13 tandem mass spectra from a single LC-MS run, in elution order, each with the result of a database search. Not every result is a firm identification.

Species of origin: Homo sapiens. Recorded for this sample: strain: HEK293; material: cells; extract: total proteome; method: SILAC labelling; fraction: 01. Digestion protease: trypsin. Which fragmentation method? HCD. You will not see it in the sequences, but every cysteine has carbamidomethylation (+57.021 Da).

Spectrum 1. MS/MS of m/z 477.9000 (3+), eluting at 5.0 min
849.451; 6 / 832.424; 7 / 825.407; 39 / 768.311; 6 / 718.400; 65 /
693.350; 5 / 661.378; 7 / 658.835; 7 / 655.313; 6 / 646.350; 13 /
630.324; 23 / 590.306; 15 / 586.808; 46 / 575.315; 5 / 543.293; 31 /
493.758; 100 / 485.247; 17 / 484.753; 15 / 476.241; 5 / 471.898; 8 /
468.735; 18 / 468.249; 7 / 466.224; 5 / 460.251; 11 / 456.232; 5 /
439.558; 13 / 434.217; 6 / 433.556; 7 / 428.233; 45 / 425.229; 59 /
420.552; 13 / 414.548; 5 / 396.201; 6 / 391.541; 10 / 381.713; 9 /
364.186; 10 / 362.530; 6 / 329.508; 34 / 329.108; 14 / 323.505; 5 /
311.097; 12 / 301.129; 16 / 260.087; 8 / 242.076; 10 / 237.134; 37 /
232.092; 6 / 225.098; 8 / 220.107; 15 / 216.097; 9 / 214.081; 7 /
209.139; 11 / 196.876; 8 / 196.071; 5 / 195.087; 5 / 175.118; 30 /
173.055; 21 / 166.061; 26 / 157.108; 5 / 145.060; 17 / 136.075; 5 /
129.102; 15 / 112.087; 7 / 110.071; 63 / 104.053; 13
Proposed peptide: DGSSVHSTTASARR (0.99)
Fragment ions: y9++ at 493.76 | H immonium at 110.07 | y8++ at 425.23 | y11++ at 586.81 | int(VH) at 237.13 | y10++ at 543.29 | y1 at 175.12 | y12++ at 630.32 | b2 at 173.06 | y9-NH3++ at 485.25 | a2 at 145.06 | y9-H2O++ at 484.75 | b4-H2O at 329.11 | y12+++ at 420.55 | y13+++ at 439.56 | int(VH-CO) at 209.14 | b3-H2O at 242.08 | y11+++ at 391.54 | y7++ at 381.71 | precursor-H2O+++ at 471.90 | b3 at 260.09 | int(HS) at 225.10 | R-NH3 immonium at 112.09 | y6 at 661.38 | y8-NH3 at 832.42 | y13++ at 658.84 | y8 at 849.45 | a3 at 232.09 | y1-H2O at 157.11

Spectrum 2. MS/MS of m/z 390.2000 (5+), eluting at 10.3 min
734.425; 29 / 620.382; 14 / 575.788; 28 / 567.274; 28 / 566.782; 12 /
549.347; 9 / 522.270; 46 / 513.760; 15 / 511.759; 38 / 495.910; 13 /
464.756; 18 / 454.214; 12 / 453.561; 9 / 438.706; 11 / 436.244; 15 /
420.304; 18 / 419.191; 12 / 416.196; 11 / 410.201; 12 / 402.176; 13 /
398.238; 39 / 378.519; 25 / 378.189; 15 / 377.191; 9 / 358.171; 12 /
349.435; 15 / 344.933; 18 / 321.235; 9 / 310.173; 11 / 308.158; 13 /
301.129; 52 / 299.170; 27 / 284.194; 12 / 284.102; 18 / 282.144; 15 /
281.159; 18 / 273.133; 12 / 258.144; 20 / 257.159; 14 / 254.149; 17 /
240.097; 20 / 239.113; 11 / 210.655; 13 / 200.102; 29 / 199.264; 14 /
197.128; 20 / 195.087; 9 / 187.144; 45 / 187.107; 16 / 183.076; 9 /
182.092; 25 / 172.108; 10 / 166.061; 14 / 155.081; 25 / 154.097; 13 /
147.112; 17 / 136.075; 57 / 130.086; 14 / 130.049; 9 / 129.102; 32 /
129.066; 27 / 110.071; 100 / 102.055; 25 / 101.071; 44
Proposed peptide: QAVEQQIQSHRETHQK (0.90)
Fragment ions: H immonium at 110.07 | a1 at 101.07 | y8++ at 511.76 | y1-H2O at 129.10 | b2 at 200.10 | y9-NH3++ at 567.27 | y9++ at 575.79 | b3 at 299.17 | b2-H2O at 182.09 | E immonium at 102.06 | y2-NH3 at 258.14 | b3-H2O at 281.16 | y1 at 147.11 | b3-NH3 at 282.14 | y2-H2O at 257.16 | y1-NH3 at 130.09 | b4-H2O at 410.20 | a2 at 172.11 | b2-NH3 at 183.08

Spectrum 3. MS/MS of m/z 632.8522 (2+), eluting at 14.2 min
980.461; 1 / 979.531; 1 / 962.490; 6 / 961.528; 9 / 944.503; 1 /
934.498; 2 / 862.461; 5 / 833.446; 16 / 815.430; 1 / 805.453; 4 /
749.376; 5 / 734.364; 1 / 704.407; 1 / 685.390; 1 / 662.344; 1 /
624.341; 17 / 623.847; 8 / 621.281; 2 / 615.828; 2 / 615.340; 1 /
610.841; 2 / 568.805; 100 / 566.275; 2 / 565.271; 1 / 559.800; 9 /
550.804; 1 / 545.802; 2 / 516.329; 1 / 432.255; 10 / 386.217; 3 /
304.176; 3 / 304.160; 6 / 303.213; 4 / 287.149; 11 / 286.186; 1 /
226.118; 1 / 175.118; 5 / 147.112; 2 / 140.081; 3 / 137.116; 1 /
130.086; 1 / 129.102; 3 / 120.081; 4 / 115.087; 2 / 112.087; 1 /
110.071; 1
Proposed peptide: FRVLSTEERK (0.99)
Fragment ions: precursor-NH3++ at 624.34 | b7 at 833.45 | b2-NH3 at 287.15 | y3 at 432.26 | y8 at 961.53 | b9++ at 559.80 | precursor-H2O++ at 623.85 | b8 at 962.49 | y7 at 862.46 | y6 at 749.38 | y2 at 303.21 | F immonium at 120.08 | a7 at 805.45 | b3-NH3 at 386.22 | y1-H2O at 129.10 | b2 at 304.18 | a8 at 934.50 | y1 at 147.11 | y2-NH3 at 286.19 | b4 at 516.33 | y5 at 662.34 | y8-NH3 at 944.50 | y1-NH3 at 130.09 | b7-H2O at 815.43 | R-NH3 immonium at 112.09 | b6 at 704.41

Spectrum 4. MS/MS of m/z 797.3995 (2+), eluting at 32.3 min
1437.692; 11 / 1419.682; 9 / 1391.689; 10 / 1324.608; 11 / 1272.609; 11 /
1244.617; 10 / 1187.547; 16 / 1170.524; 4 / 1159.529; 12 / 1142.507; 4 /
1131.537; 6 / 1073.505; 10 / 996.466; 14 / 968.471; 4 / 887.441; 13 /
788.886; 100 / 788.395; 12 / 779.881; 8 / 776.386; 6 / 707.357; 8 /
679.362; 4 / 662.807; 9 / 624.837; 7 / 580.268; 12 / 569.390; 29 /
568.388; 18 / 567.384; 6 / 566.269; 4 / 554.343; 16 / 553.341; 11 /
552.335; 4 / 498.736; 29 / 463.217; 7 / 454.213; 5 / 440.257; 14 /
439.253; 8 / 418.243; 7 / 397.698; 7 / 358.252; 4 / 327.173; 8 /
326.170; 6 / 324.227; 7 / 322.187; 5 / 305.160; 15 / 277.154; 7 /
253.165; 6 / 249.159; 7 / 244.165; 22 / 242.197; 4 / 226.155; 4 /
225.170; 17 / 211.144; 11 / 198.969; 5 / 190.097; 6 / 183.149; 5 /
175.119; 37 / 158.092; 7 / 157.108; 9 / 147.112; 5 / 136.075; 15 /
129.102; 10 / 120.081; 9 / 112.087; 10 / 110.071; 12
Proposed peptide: RIHNGESMAYLFR (0.99)
Fragment ions: precursor-NH3++ at 788.89 | y1 at 175.12 | b9++ at 498.74 | y10 at 1187.55 | y2-NH3 at 305.16 | Y immonium at 136.08 | b9 at 996.47 | y7 at 887.44 | precursor-H2O++ at 788.40 | b10++ at 580.27 | b10 at 1159.53 | H immonium at 110.07 | y11 at 1324.61 | b11 at 1272.61 | y12 at 1437.69 | a12 at 1391.69 | y9 at 1073.51 | R-NH3 immonium at 112.09 | a11 at 1244.62 | y1-H2O at 157.11 | F immonium at 120.08 | b12 at 1419.68 | y11++ at 662.81 | b6 at 707.36 | int(YL-CO) at 249.16 | b7++ at 397.70 | b8++ at 463.22 | y3-NH3 at 418.24 | int(YL) at 277.15 | y1-NH3 at 158.09 | a10 at 1131.54 | b2-NH3 at 253.17 | b8-H2O++ at 454.21 | y2 at 322.19 | y10-NH3 at 1170.52 | a9 at 968.47 | b10-NH3 at 1142.51 | a6 at 679.36 | a2 at 242.20

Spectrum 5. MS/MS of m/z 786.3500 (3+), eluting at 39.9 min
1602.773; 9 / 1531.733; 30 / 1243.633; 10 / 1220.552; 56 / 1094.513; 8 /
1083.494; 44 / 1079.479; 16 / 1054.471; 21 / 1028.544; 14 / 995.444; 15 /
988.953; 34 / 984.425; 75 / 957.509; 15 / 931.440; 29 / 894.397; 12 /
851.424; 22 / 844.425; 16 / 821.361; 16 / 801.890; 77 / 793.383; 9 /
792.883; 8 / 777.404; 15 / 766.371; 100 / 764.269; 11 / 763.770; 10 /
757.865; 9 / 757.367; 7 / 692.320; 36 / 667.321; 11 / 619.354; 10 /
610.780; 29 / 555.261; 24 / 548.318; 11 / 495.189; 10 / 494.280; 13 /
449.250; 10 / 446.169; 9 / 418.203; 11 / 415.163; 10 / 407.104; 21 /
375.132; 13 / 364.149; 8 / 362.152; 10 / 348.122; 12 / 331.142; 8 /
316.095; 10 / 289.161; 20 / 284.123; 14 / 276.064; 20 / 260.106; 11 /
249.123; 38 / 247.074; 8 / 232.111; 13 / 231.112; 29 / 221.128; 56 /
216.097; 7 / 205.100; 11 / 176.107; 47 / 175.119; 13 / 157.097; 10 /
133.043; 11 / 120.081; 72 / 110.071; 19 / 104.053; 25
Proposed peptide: FTMDCVAPTIHVYEHHENR at M+1 (0.90)
Fragment ions: y12++ at 766.37 | y13++ at 801.89 | y7 at 984.43 | F immonium at 120.08 | y9 at 1220.55 | a2 at 221.13 | y8 at 1083.49 | b2 at 249.12 | y5 at 692.32 | y16++ at 988.95 | y12 at 1531.73 | y15++ at 931.44 | b2-H2O at 231.11 | y9++ at 610.78 | M immonium at 104.05 | y4 at 555.26 | y14++ at 851.42 | int(MDC) at 407.10 | y17++ at 1054.47 | int(DC) at 276.06 | y2 at 289.16 | H immonium at 110.07 | y6 at 821.36 | int(DCV) at 375.13 | int(CV-CO) at 232.11 | y1 at 175.12 | int(TMD) at 348.12 | int(PTIHV) at 548.32 | C(cam) immonium at 133.04 | y10++ at 667.32 | int(CV) at 260.11 | y3 at 418.20 | int(PTIH) at 449.25 | b3-H2O at 362.15 | b4 at 495.19 | y12-NH3++ at 757.87 | y13 at 1602.77 | y13-NH3++ at 793.38 | int(DCVA) at 446.17 | y13-H2O++ at 792.88 | int(MD) at 247.07 | int(CVA) at 331.14 | y12-H2O++ at 757.37

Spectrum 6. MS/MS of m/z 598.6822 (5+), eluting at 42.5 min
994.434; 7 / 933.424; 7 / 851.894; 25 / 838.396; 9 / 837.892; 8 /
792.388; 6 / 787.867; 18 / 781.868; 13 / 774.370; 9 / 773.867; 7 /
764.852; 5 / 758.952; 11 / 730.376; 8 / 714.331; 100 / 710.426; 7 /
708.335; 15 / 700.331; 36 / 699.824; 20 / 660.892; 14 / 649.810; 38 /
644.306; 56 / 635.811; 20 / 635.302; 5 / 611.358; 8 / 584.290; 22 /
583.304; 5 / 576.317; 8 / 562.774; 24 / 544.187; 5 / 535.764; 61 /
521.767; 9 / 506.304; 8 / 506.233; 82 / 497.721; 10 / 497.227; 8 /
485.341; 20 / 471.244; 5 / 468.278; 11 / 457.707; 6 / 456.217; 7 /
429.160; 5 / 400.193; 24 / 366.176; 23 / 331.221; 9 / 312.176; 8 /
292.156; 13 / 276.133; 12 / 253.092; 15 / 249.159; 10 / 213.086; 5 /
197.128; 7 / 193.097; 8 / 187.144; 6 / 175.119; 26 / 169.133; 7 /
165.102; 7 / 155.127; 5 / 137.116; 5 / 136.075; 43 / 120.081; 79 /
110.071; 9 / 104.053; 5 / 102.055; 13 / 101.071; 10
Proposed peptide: RPSDRELSEPMEFQYLPDTDDRHR (0.99)
Fragment ions: b12++ at 714.33 | y8++ at 506.23 | F immonium at 120.08 | b9++ at 535.76 | y10++ at 644.31 | Y immonium at 136.08 | b11++ at 649.81 | y1 at 175.12 | b14++ at 851.89 | y6++ at 400.19 | y9++ at 562.77 | b10++ at 584.29 | y11-NH3++ at 699.82 | b13++ at 787.87 | y11++ at 708.34 | y12++ at 781.87 | E immonium at 102.06 | y4++ at 292.16 | int(FQ) at 276.13 | y3 at 468.28 | Q immonium at 101.07 | y8-NH3++ at 497.72 | H immonium at 110.07 | y8-H2O++ at 497.23 | y2 at 312.18 | b15++ at 933.42 | b4 at 456.22 | y8-NH3 at 994.43 | y7++ at 457.71 | y4 at 583.30 | int(PD) at 213.09 | int(PDTDD) at 544.19 | b8++ at 471.24 | y10-H2O++ at 635.30 | M immonium at 104.05 | int(PDTD) at 429.16

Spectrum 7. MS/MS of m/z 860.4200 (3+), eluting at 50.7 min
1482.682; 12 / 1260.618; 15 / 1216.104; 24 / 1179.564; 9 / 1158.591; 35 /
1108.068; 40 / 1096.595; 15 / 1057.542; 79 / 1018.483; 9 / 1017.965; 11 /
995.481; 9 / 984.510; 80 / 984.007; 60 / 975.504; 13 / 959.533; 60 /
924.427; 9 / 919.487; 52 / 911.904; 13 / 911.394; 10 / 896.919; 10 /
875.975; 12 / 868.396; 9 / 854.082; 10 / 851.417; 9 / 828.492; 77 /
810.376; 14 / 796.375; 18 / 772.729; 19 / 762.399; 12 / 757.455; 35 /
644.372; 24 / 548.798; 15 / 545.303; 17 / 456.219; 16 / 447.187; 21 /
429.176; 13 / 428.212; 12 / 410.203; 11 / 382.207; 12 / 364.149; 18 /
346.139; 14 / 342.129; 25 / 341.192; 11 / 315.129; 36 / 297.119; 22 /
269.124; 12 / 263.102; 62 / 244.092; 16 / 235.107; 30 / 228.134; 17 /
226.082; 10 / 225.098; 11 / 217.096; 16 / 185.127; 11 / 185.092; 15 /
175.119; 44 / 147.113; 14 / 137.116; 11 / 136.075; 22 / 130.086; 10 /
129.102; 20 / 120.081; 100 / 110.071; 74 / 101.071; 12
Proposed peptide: FDTTFESARPTQTHMALVQLER at M+1 (0.90)
Fragment ions: F immonium at 120.08 | y17++ isotope at 984.51 | y18++ at 1057.54 | y7 at 828.49 | H immonium at 110.07 | b2 at 263.10 | y8 at 959.53 | y17++ at 984.01 | y16++ at 919.49 | y1 at 175.12 | y19++ at 1108.07 | y20++ at 1158.59 | y6 at 757.46 | a2 at 235.11 | y5 at 644.37 | y21++ at 1216.10 | b4-H2O at 447.19 | y20+++ at 772.73 | b3 at 364.15 | int(VQ) at 228.13 | y4 at 545.30 | y9++ at 548.80 | y9 at 1096.60 | b3-H2O at 346.14 | b14++ at 810.38 | y17-NH3++ at 975.50 | y13++ at 762.40 | y15++ at 875.98 | b13 at 1482.68 | int(PTQT) at 428.21 | Q immonium at 101.07 | int(AL) at 185.13 | precursor-H2O+++ at 854.08

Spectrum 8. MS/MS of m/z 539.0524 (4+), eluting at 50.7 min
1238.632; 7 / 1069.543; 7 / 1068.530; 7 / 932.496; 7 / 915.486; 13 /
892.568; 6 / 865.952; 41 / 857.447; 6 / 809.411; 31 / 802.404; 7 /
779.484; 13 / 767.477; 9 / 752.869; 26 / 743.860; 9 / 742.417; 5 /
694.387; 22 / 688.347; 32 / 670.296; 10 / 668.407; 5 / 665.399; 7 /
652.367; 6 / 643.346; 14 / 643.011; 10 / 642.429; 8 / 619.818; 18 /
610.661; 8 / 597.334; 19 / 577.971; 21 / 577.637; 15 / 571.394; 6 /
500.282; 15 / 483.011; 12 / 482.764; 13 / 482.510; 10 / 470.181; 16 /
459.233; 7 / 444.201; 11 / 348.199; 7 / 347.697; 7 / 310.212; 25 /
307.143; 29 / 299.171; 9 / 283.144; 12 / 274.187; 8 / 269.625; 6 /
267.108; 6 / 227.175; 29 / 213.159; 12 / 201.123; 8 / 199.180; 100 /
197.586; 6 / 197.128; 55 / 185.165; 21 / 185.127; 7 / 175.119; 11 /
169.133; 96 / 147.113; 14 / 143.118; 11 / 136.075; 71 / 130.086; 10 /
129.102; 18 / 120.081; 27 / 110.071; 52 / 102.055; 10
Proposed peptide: IIPVLLEHGLERLPEHCK (0.99)
Fragment ions: a2 at 199.18 | int(PV-CO) at 169.13 | int(PV) at 197.13 | H immonium at 110.07 | y14++ at 865.95 | y11++ at 688.35 | y13++ at 809.41 | y2 at 307.14 | b2 at 227.18 | y12++ at 752.87 | int(IPV) at 310.21 | y14+++ isotope at 577.97 | int(VL-CO) at 185.17 | y10++ at 619.82 | y1-H2O at 129.10 | y14+++ at 577.64 | y1 at 147.11 | y16+++ isotope at 643.35 | y16++++ isotope at 482.76 | y15++ at 915.49 | int(VL) at 213.16 | y16++++ 2nd isotope at 483.01 | y3 at 444.20 | E immonium at 102.06 | y16+++ at 643.01 | y16++++ at 482.51 | y5 at 670.30 | y1-NH3 at 130.09 | y12-H2O++ at 743.86 | y15+++ at 610.66 | y11+++ at 459.23 | y10 at 1238.63 | y8 at 1068.53 | y14-NH3++ at 857.45 | int(EH) at 267.11

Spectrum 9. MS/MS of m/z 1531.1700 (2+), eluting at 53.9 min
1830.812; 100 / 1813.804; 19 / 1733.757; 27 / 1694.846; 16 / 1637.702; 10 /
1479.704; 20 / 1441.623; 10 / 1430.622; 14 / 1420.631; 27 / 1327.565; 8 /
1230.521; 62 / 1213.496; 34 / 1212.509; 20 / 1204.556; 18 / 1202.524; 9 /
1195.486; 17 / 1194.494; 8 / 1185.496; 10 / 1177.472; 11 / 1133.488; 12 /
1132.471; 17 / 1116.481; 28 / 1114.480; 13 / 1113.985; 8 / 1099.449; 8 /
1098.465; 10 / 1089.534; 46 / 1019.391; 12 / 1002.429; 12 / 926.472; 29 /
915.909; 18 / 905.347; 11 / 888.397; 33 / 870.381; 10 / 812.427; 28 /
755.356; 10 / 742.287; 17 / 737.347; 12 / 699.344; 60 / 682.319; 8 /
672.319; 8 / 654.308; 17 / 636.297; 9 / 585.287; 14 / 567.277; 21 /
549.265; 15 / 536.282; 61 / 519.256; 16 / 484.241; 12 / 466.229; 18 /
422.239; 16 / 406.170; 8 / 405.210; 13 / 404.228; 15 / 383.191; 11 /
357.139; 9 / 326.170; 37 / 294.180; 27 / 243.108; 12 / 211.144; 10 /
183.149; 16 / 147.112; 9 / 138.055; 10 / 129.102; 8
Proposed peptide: PLDGTTSTDNNNPPSESEDYNLYNQFK at M+1 (0.90)
Fragment ions: y15 at 1830.81 | b12 at 1230.52 | y4 at 536.28 | y5 at 699.34 | y8 at 1089.53 | b3 at 326.17 | b12-NH3 at 1213.50 | b9 at 888.40 | y7 at 926.47 | y6 at 812.43 | b11 at 1116.48 | y11 at 1420.63 | y2 at 294.18 | y14 at 1733.76 | b6-H2O at 567.28 | b12-H2O at 1212.51 | y15++ at 915.91 | b5-H2O at 466.23 | y9 at 1204.56 | b7-H2O at 654.31 | y4-NH3 at 519.26 | a2 at 183.15 | y3 at 422.24 | y3-H2O at 404.23 | b6 at 585.29 | y3-NH3 at 405.21 | b5 at 484.24 | int(NQ) at 243.11 | b10 at 1002.43 | b4 at 383.19 | b2 at 211.14 | b11-H2O at 1098.47 | b8-H2O at 755.36 | b9-H2O at 870.38 | y1 at 147.11 | a12 at 1202.52 | b11-NH3 at 1099.45 | y5-NH3 at 682.32 | b7 at 672.32 | y1-H2O at 129.10 | b13 at 1327.57 | int(YNQ) at 406.17

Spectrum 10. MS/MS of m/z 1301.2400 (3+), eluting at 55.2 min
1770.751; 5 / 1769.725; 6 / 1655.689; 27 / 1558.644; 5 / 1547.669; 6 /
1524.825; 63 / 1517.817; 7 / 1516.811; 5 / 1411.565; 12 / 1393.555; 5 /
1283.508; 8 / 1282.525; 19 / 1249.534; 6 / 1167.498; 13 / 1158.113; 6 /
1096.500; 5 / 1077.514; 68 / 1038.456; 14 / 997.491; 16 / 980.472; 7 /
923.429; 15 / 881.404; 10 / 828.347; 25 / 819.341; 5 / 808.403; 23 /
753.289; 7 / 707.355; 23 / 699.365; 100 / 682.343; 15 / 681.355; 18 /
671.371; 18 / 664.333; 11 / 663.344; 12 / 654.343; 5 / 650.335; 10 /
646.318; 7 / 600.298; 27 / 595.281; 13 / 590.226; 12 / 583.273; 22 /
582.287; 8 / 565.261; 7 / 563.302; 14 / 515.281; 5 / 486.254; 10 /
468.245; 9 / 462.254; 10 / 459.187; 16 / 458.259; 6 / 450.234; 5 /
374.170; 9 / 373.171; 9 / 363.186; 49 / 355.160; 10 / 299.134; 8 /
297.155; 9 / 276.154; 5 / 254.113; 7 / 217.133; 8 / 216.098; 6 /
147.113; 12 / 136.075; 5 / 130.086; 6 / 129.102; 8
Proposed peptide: PSSTLNVPSNPAQSAQSQSSYNPFEDEDDTGSTVSEK at M+1 (0.70); or PSSTLNVPSNPAQ(deam)SAQSQSSYNPFEDEDDTGSTVSEK (0.05); or PSSTLNVPSNPAQSAQ(deam)SQSSYNPFEDEDDTGSTVSEK (0.05); or PSSTLNVPSNPAQSAQSQ(deam)SSYNPFEDEDDTGSTVSEK (0.05)
Fragment ions (top candidate): b7 at 699.37 | b11-NH3 at 1077.51 | y3 at 363.19 | y15 at 1655.69 | b6 at 600.30 | y15++ at 828.35 | y8 at 808.40 | y7 at 707.36 | b6-NH3 at 583.27 | y12 at 1282.53 | b7-H2O at 681.36 | a7 at 671.37 | b10 at 997.49 | b7-NH3 at 682.34 | y9 at 923.43 | y10 at 1038.46 | y5 at 563.30 | y11 at 1167.50 | int(PSNPAQ) at 595.28 | y1 at 147.11 | y13 at 1411.57 | b4-H2O at 355.16 | y4 at 462.25 | b5 at 486.25 | y6 at 650.34 | int(PFE) at 374.17 | b5-H2O at 468.25 | b4 at 373.17 | int(PAQ) at 297.16 | int(PSN) at 299.13 | y1-H2O at 129.10 | b6-H2O at 582.29 | b10-NH3 at 980.47 | b3-H2O at 254.11 | int(QS) at 216.10 | y1-NH3 at 130.09 | y16 at 1769.73 | a5 at 458.26 | y2 at 276.15 | y15-H2O++ at 819.34 | y14 at 1558.64 | y13-H2O at 1393.56 | Y immonium at 136.08

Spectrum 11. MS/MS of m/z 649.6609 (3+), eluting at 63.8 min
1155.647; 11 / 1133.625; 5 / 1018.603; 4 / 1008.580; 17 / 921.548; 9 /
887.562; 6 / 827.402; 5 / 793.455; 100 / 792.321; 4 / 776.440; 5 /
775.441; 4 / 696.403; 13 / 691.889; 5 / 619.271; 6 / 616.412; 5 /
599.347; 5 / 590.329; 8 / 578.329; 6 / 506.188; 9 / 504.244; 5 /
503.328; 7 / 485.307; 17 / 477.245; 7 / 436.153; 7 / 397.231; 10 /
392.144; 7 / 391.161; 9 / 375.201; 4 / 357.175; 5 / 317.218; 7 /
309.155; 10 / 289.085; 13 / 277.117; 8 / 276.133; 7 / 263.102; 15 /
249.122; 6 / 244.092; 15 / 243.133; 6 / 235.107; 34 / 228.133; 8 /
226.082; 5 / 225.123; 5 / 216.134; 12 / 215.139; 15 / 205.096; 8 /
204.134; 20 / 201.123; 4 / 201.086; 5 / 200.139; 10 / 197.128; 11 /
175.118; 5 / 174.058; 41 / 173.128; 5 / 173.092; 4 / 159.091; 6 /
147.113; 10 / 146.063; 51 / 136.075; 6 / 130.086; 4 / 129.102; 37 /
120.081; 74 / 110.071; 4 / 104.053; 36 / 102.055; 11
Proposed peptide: (ac)-MDFENLFSKPPNPALGK (0.99)
Fragment ions: y8 at 793.46 | F immonium at 120.08 | a1 at 146.06 | b1 at 174.06 | y1-H2O at 129.10 | M immonium at 104.05 | int(FS) at 235.11 | y2 at 204.13 | y10 at 1008.58 | y5 at 485.31 | int(DF) at 263.10 | int(EN) at 244.09 | b2 at 289.09 | y7 at 696.40 | int(SK) at 216.13 | y11 at 1155.65 | E immonium at 102.06 | int(NL-CO) at 200.14 | int(PPN) at 309.16 | y8++ at 397.23 | y1 at 147.11 | int(FEN) at 391.16 | y9 at 921.55 | int(DFEN) at 506.19 | int(FE) at 277.12 | int(NL) at 228.13 | int(PPNPAL) at 590.33 | int(PPNPA) at 477.25 | int(DFE) at 392.14 | y3 at 317.22 | b3 at 436.15 | int(FE-CO) at 249.12 | y11++ at 578.33 | y13++ at 691.89 | y6 at 599.35 | int(ENL) at 357.18 | int(FENL) at 504.24 | int(EN-H2O) at 226.08 | int(NLF) at 375.20 | y1-NH3 at 130.09 | b6 at 792.32

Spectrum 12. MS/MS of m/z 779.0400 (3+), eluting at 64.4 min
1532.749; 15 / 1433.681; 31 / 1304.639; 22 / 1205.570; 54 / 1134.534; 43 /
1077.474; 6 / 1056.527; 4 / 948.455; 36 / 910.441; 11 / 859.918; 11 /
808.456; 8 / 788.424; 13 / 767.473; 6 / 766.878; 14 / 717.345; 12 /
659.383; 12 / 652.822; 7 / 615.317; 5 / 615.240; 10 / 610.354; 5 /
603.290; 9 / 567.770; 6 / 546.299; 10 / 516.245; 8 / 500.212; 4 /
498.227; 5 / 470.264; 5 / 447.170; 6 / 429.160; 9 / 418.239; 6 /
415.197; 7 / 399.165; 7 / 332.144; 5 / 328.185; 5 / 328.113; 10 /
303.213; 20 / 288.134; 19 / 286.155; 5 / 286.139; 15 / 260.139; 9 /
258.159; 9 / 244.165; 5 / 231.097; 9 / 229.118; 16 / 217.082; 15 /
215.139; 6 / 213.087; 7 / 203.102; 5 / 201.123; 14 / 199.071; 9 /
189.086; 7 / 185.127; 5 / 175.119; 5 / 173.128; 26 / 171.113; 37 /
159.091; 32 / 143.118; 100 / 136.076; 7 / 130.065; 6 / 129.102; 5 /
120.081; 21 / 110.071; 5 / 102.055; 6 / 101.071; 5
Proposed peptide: GLDTETWVEVAWCELQDRK (0.99)
Fragment ions: a2 at 143.12 | y9 at 1205.57 | y8 at 1134.53 | b2 at 171.11 | y7 at 948.46 | W immonium at 159.09 | y11 at 1433.68 | y10 at 1304.64 | y2 at 303.21 | int(TW) at 288.13 | int(LD) at 229.12 | b3 at 286.14 | int(DT) at 217.08 | y12 at 1532.75 | y12++ at 766.88 | int(LD-CO) at 201.12 | y6 at 788.42 | y11++ at 717.35 | y5 at 659.38 | y13++ at 859.92 | y14++ at 910.44 | y4 at 546.30 | int(DT-H2O) at 199.07 | int(TE) at 231.10 | int(WV-CO) at 258.16 | y9++ at 603.29 | int(TW-CO) at 260.14 | int(ETWV) at 516.25 | int(DT-CO) at 189.09 | int(TE-H2O) at 213.09 | y10++ at 652.82 | int(WVE) at 415.20 | int(DTET) at 447.17 | y8++ at 567.77 | y3 at 418.24 | E immonium at 102.06 | int(WV) at 286.16 | y1-H2O at 129.10 | int(TET) at 332.14 | int(VEV) at 328.19 | Q immonium at 101.07 | int(TE-CO) at 203.10

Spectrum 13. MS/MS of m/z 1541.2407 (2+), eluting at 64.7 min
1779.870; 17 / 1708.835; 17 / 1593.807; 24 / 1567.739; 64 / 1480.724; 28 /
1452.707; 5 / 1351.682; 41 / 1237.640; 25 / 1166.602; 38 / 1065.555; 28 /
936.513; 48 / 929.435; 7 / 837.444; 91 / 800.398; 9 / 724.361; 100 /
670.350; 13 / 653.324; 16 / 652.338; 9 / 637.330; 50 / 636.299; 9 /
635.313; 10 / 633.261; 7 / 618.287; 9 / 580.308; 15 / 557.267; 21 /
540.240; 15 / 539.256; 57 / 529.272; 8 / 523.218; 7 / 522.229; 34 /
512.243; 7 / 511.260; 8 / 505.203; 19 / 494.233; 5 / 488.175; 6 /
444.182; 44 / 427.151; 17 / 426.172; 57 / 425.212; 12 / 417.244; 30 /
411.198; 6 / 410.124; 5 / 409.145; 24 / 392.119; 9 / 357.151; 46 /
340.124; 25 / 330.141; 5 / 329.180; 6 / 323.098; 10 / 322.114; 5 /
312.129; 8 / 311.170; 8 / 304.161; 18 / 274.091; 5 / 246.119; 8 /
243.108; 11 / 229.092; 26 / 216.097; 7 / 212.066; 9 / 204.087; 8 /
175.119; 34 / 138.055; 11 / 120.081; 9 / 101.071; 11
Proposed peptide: NNQSIIFENNQADLENATEVLSGYLER (0.99)
Fragment ions: y6 at 724.36 | y7 at 837.44 | b5-H2O at 539.26 | b4-H2O at 426.17 | y5 at 637.33 | y8 at 936.51 | b3 at 357.15 | b4 at 444.18 | y12 at 1351.68 | y10 at 1166.60 | y1 at 175.12 | y3 at 417.24 | y9 at 1065.56 | y13 at 1480.72 | b2 at 229.09 | b3-NH3 at 340.12 | y11 at 1237.64 | y14 at 1593.81 | b5 at 557.27 | int(FENN) at 505.20 | y2 at 304.16 | y16 at 1779.87 | y15 at 1708.84 | b4-NH3 at 427.15 | b6-NH3 at 653.32 | b5-NH3 at 540.24 | y4 at 580.31 | b6 at 670.35 | Q immonium at 101.07 | int(NQ) at 243.11 | b7-NH3 at 800.40 | b6-H2O at 652.34 | F immonium at 120.08 | b2-NH3 at 212.07 | a5 at 529.27 | int(QSI-H2O) at 311.17 | int(NQS-H2O) at 312.13 | int(QS) at 216.10 | b8-NH3 at 929.44 | int(QSI) at 329.18 | int(NQS) at 330.14